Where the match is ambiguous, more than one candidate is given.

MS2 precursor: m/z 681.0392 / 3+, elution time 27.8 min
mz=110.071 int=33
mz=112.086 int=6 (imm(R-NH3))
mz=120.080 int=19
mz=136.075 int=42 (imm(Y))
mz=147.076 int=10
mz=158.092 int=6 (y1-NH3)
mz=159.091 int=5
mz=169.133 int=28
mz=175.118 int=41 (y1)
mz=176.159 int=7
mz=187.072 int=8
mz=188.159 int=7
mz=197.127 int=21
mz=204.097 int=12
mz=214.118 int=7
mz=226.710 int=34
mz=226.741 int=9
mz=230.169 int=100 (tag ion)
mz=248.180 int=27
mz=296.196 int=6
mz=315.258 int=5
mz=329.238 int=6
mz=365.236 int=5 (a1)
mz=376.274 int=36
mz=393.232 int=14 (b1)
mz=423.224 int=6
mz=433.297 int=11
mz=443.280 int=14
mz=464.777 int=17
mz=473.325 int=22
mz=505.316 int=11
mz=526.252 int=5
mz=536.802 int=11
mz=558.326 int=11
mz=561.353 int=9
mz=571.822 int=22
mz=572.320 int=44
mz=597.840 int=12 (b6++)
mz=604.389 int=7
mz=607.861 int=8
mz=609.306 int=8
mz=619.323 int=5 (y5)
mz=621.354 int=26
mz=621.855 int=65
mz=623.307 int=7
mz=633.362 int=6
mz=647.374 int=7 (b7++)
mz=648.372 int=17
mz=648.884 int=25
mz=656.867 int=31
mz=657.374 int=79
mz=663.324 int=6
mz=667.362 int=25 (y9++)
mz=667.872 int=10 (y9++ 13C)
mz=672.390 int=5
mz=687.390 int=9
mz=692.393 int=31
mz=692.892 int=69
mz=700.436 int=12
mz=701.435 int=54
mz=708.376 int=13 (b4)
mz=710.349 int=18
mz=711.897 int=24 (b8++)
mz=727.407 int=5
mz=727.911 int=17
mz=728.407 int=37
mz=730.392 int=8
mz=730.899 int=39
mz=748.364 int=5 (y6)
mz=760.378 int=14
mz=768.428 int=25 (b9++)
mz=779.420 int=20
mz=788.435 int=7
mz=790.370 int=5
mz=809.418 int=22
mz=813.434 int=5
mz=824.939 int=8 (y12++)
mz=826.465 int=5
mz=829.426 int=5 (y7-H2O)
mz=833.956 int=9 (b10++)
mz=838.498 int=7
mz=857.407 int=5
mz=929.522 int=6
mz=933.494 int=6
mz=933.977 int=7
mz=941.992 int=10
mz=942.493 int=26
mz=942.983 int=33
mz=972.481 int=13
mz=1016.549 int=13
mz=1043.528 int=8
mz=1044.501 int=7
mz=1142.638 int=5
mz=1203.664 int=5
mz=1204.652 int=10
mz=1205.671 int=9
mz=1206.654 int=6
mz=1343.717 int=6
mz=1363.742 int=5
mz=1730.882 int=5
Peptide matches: {"(tmt)-YLSDK(tmt)EVELMAER": "probable"}
Formula: C84[13C]8H151N19[15N]2O28S
Calculated mass: 2040.0967 Da
Mass error: -0.5 ppm
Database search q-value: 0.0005

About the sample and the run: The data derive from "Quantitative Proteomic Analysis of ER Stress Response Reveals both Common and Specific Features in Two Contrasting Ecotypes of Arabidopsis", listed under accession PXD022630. Sample: Arabidopsis thaliana. Conditions of this sample: material: whole seedlings. Enzymatic digestion was performed using trypsin. Acquisition: HCD on Q Exactive.